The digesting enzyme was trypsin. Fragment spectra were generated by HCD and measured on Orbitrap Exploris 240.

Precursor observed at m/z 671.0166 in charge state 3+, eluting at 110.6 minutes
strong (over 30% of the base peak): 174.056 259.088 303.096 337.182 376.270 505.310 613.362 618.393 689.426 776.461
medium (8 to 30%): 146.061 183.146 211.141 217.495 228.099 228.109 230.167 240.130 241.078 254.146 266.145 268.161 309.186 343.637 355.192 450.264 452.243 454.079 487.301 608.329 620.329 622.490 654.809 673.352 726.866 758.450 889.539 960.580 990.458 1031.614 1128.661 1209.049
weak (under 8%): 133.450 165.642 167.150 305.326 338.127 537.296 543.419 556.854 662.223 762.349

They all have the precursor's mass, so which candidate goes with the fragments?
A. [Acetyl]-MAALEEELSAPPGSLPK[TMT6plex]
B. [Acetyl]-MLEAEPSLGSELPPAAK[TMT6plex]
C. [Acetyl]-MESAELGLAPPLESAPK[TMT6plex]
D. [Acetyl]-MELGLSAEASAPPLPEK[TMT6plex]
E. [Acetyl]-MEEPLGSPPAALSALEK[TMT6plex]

[Acetyl]-MEEPLGSPPAALSALEK[TMT6plex], candidate E.

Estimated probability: 99%
Peak annotations: {"y1": 376.270, "y2": 505.310, "y3": 618.393, "y4": 689.426, "y5": 776.461, "y6": 889.539, "y7": 960.580, "y8": 1031.614, "y9": 1128.661, "y10^2+": 613.362, "b1": 174.056, "b2": 303.096, "y2-18": 487.301, "y5-18": 758.450, "a1": 146.061, "int PL-28": 183.146, "int PL": 211.141, "int PAA": 240.130, "int EE-18": 241.078, "int EE": 259.088, "int PPA": 266.145, "int PLG": 268.161, "int PPAA": 337.182, "int PLGS": 355.192, "int PPAAL": 450.264, "int PLGSP": 452.243, "int PPAALS": 537.296, "tag ion": 230.167}